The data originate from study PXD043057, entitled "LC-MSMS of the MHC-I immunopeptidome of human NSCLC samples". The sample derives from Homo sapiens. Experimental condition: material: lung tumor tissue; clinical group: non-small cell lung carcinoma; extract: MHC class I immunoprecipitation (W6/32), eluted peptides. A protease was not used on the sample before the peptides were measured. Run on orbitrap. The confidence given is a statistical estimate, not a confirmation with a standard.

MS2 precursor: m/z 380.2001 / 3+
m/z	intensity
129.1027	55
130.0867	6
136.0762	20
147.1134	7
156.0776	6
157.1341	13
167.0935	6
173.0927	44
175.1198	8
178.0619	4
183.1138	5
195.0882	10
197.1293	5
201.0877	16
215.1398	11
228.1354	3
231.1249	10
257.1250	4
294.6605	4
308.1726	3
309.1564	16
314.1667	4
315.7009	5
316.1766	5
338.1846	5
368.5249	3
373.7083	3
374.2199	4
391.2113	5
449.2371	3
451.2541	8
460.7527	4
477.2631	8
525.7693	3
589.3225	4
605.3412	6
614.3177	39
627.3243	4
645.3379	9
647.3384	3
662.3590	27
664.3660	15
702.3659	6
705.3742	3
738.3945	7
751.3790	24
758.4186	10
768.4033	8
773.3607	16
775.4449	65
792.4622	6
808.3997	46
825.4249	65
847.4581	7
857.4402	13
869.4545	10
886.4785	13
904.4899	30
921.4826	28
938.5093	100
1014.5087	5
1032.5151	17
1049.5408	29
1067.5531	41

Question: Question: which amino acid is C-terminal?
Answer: Y, tyrosine.

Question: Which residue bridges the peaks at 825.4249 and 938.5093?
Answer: Delta = 113.0844; match: leucine or isoleucine (L/I) (residue mass 113.0841).

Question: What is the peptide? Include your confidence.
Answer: AEIGHHRRY
Probability correct: 99%

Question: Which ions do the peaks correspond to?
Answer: 136.08 Y immonium, 167.09 GH-CO internal, 173.09 a2, 195.09 GH internal, 201.09 b2, 308.17 IGH internal, 316.18 y4²⁺, 338.18 y2, 477.26 y3-NH3, 525.77 y8-NH3²⁺, 614.32 y4-NH3, 751.38 y5-NH3, 768.40 y5, 808.40 y6-NH3, 825.42 y6, 921.48 y7-NH3, 938.51 y7, 1049.54 y8-H2O, 1067.55 y8